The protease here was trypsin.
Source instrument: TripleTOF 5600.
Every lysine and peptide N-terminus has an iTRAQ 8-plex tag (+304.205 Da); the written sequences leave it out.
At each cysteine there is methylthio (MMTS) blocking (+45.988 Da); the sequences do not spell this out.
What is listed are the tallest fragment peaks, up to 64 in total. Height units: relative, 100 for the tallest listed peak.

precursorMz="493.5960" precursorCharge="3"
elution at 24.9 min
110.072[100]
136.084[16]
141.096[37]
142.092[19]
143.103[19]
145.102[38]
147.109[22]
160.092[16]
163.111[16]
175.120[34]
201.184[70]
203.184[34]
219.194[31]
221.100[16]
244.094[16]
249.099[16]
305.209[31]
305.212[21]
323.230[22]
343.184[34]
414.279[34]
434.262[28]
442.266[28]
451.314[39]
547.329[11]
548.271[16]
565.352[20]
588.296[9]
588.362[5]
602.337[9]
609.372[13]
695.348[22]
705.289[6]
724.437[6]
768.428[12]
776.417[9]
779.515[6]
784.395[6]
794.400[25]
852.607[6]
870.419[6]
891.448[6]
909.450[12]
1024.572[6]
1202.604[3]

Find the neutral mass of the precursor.
1477.766 Da, from (m/z − 1.00728) × 3.

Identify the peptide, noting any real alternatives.
HQDVFSSAQR, near certain

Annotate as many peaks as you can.
110.07: imm H; 175.12: y1; 343.18: b3^2+; 414.28: a1; 442.27: b1; 794.40: y7; 695.35: y6; 305.21: whole tag; 548.27: y5; 909.45: y8; 776.42: y7-H2O; 891.45: y8-H2O

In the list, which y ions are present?
y1, y5, y6, y7 and y8.